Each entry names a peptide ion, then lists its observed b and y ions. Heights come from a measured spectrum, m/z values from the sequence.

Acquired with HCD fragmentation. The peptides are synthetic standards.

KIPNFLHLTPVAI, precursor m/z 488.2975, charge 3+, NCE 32
132.102|999 (y1)
203.139|549 (y2)
242.186|200 (b2)
425.750|170 (b7(2+))
482.292|120 (b8(2+))
532.816|569 (b9(2+))
581.343|110 (b10(2+))
630.877|100 (b11(2+))
666.395|20 (b12(2+))
713.434|30 (b6)
850.493|40 (b7)
963.577|30 (b8)
1064.625|100 (b9)

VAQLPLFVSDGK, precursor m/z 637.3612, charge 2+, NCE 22
171.113|80 (b2)
204.134|20 (y2)
299.171|549 (b3)
406.193|70 (y4)
412.255|320 (b4)
431.737|50 (y8(2+))
488.279|10 (y9(2+))
505.262|30 (y5)
552.308|180 (y10(2+))
587.827|50 (y11(2+))
652.330|40 (y6)
765.414|20 (y7)
769.461|10 (b7)
862.467|999 (y8)
868.529|20 (b8)
975.551|210 (y9)
1103.609|60 (y10)
1174.647|20 (y11)

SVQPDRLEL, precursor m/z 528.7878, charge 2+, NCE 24
132.102|90 (y1)
187.108|250 (b2)
315.166|270 (b3)
371.708|20 (y6(2+))
435.738|170 (y7(2+))
463.241|30 (b8(2+))
530.330|10 (y4)
742.409|999 (y6)
870.468|250 (y7)
925.474|40 (b8)

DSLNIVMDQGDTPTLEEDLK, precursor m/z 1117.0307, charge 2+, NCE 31
147.113|90 (y1)
203.066|130 (b2)
260.197|190 (y2)
316.150|220 (b3)
375.224|130 (y3)
430.193|999 (b4)
504.266|280 (y4)
543.277|859 (b5)
633.309|340 (y5)
642.346|280 (b6)
746.393|180 (y6)
773.386|70 (b7)
845.896|20 (y15(2+))
847.441|20 (y7)
944.494|749 (y8)
1045.541|400 (y9)
1160.568|120 (y10)
1217.590|460 (y11)
1289.568|20 (b12)
1345.648|120 (y12)
1460.675|270 (y13)
1591.716|270 (y14)
1690.784|130 (y15)

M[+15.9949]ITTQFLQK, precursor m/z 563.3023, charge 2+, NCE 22
147.113|130 (y1)
261.127|500 (b2)
275.171|90 (y2)
362.174|130 (b3)
388.255|50 (y3)
433.243|20 (y7(2+))
463.222|20 (b4)
535.324|130 (y4)
591.281|30 (b5)
663.382|80 (y5)
738.349|40 (b6)
764.430|230 (y6)
851.433|70 (b7)
865.478|999 (y7)
978.562|50 (y8)
979.492|60 (b8)

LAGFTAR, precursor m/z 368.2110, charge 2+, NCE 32
175.119|220 (y1)
185.128|180 (b2)
242.150|30 (b3)
246.156|50 (y2)
247.640|10 (y4(2+))
347.204|130 (y3)
494.272|80 (y4)
551.294|999 (y5)
622.331|759 (y6)

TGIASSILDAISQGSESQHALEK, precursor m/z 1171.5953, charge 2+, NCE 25
389.239|285 (y3)
460.277|285 (y4)
630.346|143 (b7)
743.430|143 (b8)
858.457|285 (b9)
929.494|285 (b10)
1000.500|143 (y19(2+))
1028.501|143 (y9)
1036.019|143 (y20(2+))
1042.578|285 (b11)
1085.522|428 (y10)
1098.543|285 (b22(2+))
1300.613|999 (y12)
1413.697|285 (y13)
1484.734|285 (y14)
1599.761|285 (y15)
1712.845|428 (y16)

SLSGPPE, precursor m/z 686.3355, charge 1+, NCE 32
201.123|40 (b2)
245.113|220 (y2)
342.166|999 (y3)
345.177|20 (b4)
399.187|140 (y4)
442.230|30 (b5)
486.219|40 (y5)

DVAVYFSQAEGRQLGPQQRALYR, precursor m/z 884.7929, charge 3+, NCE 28
175.119|333 (y1)
215.103|333 (b2)
286.140|999 (b3)
385.208|333 (b4)